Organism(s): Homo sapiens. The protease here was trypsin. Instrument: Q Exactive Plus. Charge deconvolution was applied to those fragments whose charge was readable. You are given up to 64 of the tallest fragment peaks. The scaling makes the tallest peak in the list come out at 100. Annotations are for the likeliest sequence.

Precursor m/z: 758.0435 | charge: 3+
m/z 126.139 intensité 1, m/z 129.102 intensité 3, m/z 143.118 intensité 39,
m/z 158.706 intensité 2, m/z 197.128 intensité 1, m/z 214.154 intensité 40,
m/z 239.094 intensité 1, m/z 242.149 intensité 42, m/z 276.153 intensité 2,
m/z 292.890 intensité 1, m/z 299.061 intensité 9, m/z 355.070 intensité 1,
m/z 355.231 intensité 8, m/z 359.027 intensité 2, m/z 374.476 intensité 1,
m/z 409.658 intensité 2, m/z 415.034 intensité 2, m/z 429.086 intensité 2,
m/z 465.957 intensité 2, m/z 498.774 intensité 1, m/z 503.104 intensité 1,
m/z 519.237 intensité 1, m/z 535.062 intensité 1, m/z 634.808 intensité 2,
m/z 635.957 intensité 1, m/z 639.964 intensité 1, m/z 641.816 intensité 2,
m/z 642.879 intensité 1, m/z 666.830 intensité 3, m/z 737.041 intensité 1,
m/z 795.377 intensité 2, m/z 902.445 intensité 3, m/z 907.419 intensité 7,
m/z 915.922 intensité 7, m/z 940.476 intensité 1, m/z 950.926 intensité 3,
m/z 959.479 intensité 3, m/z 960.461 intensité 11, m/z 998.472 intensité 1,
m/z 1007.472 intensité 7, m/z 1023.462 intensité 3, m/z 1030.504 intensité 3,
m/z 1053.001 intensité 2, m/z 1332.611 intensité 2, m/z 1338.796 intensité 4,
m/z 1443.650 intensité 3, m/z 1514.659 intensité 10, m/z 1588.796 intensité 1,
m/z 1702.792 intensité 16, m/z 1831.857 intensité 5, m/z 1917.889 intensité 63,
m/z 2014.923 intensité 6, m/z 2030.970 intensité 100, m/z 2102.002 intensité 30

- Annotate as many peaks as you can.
  y2 276.153
y4 519.237
y8 902.445
y9 959.479
y10 1030.504
y14 1332.611
y14++ 666.830
y17 1702.792
y18++ 915.922
y19 1917.889
y19+++ 639.964
y20 2030.970
y21 2102.002
b2 242.149
b3 355.231
b8 940.476
y1-H2O 129.102
y15-NH3 1443.650
y18-NH3++ 907.419
y19-NH3++ 950.926
y20-NH3++ 1007.472
a1 143.118
a2 214.154

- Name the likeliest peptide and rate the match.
  (cam)-LALSQNQQSSGAAGPTGKNEEK [0.85]